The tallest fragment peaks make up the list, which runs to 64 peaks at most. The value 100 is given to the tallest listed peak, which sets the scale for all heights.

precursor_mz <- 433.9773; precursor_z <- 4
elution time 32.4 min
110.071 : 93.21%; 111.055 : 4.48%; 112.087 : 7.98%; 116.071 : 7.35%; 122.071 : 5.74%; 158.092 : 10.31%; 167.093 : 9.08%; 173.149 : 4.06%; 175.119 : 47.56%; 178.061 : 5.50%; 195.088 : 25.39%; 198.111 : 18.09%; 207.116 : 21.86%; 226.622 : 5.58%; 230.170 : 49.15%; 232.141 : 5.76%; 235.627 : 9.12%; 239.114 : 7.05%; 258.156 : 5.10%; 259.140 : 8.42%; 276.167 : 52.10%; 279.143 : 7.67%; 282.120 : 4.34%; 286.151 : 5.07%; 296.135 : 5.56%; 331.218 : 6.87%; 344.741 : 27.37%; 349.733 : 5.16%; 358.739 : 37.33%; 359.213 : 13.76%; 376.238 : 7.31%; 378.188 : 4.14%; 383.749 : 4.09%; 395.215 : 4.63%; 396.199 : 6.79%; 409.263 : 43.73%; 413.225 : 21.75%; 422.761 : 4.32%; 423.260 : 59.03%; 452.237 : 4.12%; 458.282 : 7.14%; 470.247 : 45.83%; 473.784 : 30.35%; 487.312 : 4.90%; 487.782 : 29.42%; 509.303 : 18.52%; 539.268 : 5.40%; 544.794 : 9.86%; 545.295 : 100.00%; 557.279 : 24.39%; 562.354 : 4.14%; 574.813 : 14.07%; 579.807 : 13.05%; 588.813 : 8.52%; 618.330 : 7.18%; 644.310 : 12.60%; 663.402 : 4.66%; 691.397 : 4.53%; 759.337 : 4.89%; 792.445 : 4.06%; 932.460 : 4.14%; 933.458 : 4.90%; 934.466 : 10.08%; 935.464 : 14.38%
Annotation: y1 +R (175.119); y2 +T (276.167); y3 +H (413.225); y3++ (207.116); y4 +G (470.247); y4++ (235.627); y5 +S (557.279); y5++ (279.143); y6 +S (644.310); y7 +D (759.337); b1 +[TMT6plex]-E (359.213); b2++ +K[TMT6plex] (358.739); b3++ +E (423.260); b4++ +E (487.782); b5++ +D (545.295); b6++ +S (588.813); y1-NH3 (158.092); y2-H2O (258.156); y2-NH3 (259.140); y3-H2O (395.215); y3-NH3 (396.199); y3-H2O++ (198.111); y4-H2O (452.237); y4-H2O++ (226.622); y5-H2O (539.268); b2-H2O++ (349.733); b6-H2O++ (579.807); a1 (331.218); int(GH-CO) (167.093); int(GH) (195.088); int(HT) (239.114); int(SGH) (282.120); int(GHT) (296.135); Imm-H (110.071); Imm-R-NH3 (112.087); cleaved tag (230.170)
Best candidate: [TMT6plex]-EK[TMT6plex]EEDSSGHTR (confidence 99%)
Molecular formula: C65[13C]8H119N19[15N]2O27
Calculated monoisotopic mass: 1731.8793 Da
Precursor error: +0.4 ppm
Intensity explained: 74%
Cleavages seen: 10 of 10
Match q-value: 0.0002

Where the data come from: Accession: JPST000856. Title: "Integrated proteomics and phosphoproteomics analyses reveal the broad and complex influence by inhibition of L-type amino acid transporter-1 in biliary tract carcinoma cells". The analysed material came from Homo sapiens. Experimental condition: strain: KKU-055; material: biliary tract cancer cells; extract: whole proteome. Proteolysis was carried out with trypsin. Measurements were performed with Q Exactive as the instrument.